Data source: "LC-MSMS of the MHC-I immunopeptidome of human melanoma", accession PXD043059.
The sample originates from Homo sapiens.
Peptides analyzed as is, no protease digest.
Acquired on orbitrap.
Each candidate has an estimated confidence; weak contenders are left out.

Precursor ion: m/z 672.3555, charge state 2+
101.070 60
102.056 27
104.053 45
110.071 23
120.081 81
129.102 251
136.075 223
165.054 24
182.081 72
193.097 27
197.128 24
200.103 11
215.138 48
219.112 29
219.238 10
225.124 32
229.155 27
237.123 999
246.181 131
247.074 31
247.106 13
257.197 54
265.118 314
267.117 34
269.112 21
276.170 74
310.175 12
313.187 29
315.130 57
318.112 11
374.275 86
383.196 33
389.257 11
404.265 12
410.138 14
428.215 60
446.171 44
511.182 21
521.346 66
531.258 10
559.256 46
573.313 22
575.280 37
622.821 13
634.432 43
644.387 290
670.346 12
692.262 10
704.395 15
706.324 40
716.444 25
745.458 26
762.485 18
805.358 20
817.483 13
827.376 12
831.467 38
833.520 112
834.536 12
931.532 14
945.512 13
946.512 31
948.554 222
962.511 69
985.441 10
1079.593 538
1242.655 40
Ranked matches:
- TYMDAQLFKKV | 99%
Modified residues: none; Formula: C62H98N14O17S; Backbone bonds with an ion: 9 of 10; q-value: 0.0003; Organism: Homo sapiens; Order taken from the database: K10-V11
Peak annotations: 237.123 [a(2)], 1079.593 [y(9)], 265.118 [b(2)], 136.075 [immonium Y], 948.554 [y(8)], 246.181 [y(2)], 833.520 [y(7)], 374.275 [y(3)], 120.081 [immonium F], 276.170 [FK internal], 521.346 [y(4)], 101.070 [immonium Q], 428.215 [DAQL internal], 315.130 [DAQ internal], 257.197 [KK internal], 104.053 [immonium M], 446.171 [MDAQ internal], 634.432 [y(5)], 1242.655 [y(10)], 247.074 [MD internal], 313.187 [AQL internal], 229.155 [y(2)-17], 745.458 [y(6)-17], 511.182 [b(4)], 805.358 [b(7)-18], 762.485 [y(6)], 410.138 [YMD internal], 931.532 [y(8)-17], 247.106 [b(2)-18], 404.265 [FKK internal], 389.257 [LFK internal], 200.103 [AQ internal], 318.112 [MDA internal], 692.262 [b(6)-18]